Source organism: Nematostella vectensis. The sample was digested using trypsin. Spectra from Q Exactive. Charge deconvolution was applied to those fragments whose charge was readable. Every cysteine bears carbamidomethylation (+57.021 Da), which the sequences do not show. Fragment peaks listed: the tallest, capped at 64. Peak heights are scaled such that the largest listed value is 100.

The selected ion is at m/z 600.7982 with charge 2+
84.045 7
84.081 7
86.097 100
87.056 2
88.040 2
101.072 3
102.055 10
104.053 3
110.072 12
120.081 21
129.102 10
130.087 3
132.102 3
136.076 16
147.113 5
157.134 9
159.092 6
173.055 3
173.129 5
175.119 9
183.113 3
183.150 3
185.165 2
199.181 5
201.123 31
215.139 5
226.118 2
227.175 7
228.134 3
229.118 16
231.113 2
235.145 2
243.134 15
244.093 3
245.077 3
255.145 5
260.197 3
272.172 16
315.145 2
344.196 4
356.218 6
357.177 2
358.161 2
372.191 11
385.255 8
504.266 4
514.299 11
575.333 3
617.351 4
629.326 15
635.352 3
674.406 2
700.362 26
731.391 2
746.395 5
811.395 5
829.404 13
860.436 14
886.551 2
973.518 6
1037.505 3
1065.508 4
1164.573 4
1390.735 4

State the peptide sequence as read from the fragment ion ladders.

For the precursor at m/z 600.7982 in charge state 2+, the neutral mass is 1199.582 Da.

y series, C-terminal residue first, counted from water plus a proton (19.018):
y1 175.119: +156.101 = R
y2 272.172: +97.053 = P
y3 385.255: +113.083 = L/I
y4 514.299: +129.044 = E
y5 629.326: +115.027 = D
y6 700.362: +71.036 = A
y7 829.404: +129.042 = E
Difference between MH+ and the last y ion: 371.19 = a gap that this step does not resolve

These singly charged ions give only part of the sequence: [gap 371.19]EADELPR. Mass does not tell L from I, so L stands for either.

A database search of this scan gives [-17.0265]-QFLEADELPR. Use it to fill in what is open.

- [-17.0265]-QFL: calculated 371.185, observed 371.19
Peptide mass: 1199.582 Da (calculated).

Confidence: 99%
What each peak is: immonium L/I (86.097) | y6 (700.362) | immonium F (120.081) | y2 (272.172) | int LE (243.134) | y5 (629.326) | y7 (829.404) | y4 (514.299) | b3 (372.191) | immonium E (102.055) | y1 (175.119) | y3 (385.255) | a1 (84.045) | int LE-CO (215.139) | y7-H2O (811.395) | y2-NH3 (255.145) | a3 (344.196) | int DE (245.077) | immonium Q (101.072) | a2 (231.113) | immonium D (88.040) | int DEL (358.161)